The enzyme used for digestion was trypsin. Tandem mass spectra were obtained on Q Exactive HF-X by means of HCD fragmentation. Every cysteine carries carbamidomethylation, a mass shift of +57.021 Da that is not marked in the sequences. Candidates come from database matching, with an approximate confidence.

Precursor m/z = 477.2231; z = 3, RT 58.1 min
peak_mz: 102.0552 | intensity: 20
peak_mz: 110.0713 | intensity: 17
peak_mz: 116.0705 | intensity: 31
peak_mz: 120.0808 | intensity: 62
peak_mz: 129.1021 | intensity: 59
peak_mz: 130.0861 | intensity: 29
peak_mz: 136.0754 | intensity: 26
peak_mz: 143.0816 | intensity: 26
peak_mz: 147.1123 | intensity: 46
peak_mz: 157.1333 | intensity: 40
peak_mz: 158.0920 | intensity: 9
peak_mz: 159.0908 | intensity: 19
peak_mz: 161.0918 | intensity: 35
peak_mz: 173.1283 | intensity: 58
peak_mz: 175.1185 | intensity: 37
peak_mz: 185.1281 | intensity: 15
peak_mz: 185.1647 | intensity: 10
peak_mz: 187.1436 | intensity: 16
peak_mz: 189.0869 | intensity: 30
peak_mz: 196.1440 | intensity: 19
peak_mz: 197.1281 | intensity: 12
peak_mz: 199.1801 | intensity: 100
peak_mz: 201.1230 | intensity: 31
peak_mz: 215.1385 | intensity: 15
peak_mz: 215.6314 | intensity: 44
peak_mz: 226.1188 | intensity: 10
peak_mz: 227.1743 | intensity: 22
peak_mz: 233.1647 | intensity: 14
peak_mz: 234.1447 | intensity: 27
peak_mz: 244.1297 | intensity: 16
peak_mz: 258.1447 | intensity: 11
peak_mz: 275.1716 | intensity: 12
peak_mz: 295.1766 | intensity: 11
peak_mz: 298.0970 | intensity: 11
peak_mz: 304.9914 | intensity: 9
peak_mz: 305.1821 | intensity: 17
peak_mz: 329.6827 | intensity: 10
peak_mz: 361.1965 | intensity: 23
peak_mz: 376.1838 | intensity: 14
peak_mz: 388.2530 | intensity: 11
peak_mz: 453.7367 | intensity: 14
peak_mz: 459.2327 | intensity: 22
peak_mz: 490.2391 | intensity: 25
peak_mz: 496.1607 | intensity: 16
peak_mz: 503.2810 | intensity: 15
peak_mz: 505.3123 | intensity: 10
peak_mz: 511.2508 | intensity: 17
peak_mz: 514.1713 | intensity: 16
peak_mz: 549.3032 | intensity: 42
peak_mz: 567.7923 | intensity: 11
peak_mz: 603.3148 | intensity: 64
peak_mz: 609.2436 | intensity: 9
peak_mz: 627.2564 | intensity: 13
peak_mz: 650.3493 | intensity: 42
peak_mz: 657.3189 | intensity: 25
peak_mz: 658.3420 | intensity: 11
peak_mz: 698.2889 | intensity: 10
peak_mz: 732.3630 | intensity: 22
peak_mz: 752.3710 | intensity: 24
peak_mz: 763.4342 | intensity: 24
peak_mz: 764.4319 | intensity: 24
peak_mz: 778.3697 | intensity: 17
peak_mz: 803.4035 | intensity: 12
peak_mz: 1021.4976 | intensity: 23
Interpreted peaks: y1 at 175.1185, y2 at 361.1965, y3 at 490.2391, y4 at 603.3148, y5 at 732.3630, y6 at 803.4035, b2 at 298.0970, b4 at 514.1713, b5 at 627.2564, b6 at 698.2889, y1-NH3 at 158.0920, b4-H2O at 496.1607, b5-H2O at 609.2436, E immonium at 102.0552, H immonium at 110.0713, W immonium at 159.0908
Candidate: HCESLAELEWR
Match confidence: 99%
Competing matches: none close
PTMs: only the fixed ones | Molecular formula: C61H92N18O20S | Precursor error: +1.3 ppm | Observed mass: 1428.647 Da | Order not shown by the fragments: H1-C2, E3-S4